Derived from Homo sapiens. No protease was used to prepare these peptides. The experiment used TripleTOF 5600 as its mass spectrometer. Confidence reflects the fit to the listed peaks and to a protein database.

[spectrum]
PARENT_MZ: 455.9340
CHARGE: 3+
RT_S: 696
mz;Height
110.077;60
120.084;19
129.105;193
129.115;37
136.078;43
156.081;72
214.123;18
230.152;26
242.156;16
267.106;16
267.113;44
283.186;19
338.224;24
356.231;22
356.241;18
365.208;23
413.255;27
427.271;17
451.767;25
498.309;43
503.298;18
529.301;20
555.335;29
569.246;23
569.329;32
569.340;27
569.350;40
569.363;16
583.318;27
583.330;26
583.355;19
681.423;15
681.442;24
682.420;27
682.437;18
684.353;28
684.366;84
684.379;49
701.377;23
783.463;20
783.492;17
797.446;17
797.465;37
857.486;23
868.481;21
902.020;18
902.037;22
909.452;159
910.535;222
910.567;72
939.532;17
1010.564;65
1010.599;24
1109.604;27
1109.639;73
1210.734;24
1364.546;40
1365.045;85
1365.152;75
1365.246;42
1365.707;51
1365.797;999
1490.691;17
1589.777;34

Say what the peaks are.
y1 +H = 156.081; y5 = 583.318; y6 +T = 684.366; y7 +L = 797.446; y8 +A = 868.481; y9 +A = 939.532; y10 +A = 1010.564; y11 +V = 1109.639; y11(2+) = 555.335; y12(3+) +K = 413.255; b4 = 356.231; b5 +A = 427.271; b6 +A = 498.309; b7 +A = 569.340; b8 +L = 682.420; b9 +T = 783.463; b13 = 1210.734; y2-18 = 267.106; b4-18 = 338.224; prec = 1365.797

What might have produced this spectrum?
GAKVAAALTKAVEH - very high